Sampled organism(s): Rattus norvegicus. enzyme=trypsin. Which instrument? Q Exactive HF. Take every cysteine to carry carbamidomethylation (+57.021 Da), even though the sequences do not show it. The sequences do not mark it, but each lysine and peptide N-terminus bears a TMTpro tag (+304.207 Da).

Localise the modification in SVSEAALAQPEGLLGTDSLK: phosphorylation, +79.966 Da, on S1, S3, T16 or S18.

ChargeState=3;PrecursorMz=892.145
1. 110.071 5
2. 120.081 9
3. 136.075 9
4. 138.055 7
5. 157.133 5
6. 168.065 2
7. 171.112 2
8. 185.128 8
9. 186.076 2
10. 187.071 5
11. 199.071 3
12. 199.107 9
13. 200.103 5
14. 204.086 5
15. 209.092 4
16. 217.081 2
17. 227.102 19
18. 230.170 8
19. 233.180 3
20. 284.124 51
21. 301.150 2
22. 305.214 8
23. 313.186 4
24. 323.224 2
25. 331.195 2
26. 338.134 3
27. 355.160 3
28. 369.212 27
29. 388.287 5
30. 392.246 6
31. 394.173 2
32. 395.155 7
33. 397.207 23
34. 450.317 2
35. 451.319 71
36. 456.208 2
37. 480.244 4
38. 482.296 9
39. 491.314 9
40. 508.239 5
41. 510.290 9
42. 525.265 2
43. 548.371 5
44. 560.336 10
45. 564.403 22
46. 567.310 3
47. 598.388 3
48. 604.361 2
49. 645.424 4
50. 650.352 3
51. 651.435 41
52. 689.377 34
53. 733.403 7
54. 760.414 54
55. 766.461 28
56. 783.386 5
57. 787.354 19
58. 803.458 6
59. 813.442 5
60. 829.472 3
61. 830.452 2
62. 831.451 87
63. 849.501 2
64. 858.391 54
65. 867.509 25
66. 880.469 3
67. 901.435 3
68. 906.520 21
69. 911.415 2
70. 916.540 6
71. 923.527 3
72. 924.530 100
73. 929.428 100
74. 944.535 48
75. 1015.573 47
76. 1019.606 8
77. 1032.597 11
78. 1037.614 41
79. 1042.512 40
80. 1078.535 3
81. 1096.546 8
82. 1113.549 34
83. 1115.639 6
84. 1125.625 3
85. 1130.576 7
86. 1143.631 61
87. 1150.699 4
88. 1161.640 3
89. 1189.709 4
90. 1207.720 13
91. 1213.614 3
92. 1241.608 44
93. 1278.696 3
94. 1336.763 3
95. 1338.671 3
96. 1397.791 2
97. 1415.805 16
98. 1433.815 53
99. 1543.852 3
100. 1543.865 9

For b1 at 392.246 and b2 at 491.314, S3 gives a match and placement on S1 gives none. There is a fit between b5 at 858.391, y6 at 924.530 and b6 at 929.428 and S3, and none between b5 at 858.391, y6 at 924.530 and b6 at 929.428 and T16. A fit to b5 at 858.391, y6 at 924.530 and b6 at 929.428 is obtained with S3 and not with S18. With the modification at S3, the peptide reads SVS(ph)EAALAQPEGLLGTDSLK.

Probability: 0.99
Matched peaks: AL-CO internal at 157.133; GL internal at 171.112; AL internal at 185.128; EG internal at 187.071; TD-H2O internal at 199.071; PE-CO internal at 199.107; AQ internal at 200.103; PE-H2O internal at 209.092; TD internal at 217.081; PE internal at 227.102; PEG internal at 284.124; intact tag at 305.214; LAQ internal at 313.186; QPE internal at 355.160; b1 at 392.246; PEGL internal at 397.207; y1 at 451.319; b2 at 491.314; PEGLL internal at 510.290; b3-H3PO4 at 560.336; y2 at 564.403; PEGLLG internal at 567.310; y9^2+ at 604.361; y3 at 651.435; b4-H3PO4 at 689.377; b5-H3PO4 at 760.414; y4 at 766.461; b4 at 787.354; b6-H3PO4 at 831.451; y5-H2O at 849.501; b5 at 858.391; y5 at 867.509; a6 at 901.435; y6-H2O at 906.520; b6-H2O at 911.415; y6 at 924.530; b6 at 929.428; y16^2+ at 944.535; b8-H3PO4 at 1015.573; y7-H2O at 1019.606; y7 at 1037.614; b7 at 1042.512; b8 at 1113.549; b9-H3PO4 at 1143.631; y8 at 1150.699; y9-H2O at 1189.709; y9 at 1207.720; a9 at 1213.614; b9 at 1241.608; y10 at 1336.763; b10 at 1338.671; y11-H2O at 1415.805; y11 at 1433.815; y12-H2O at 1543.865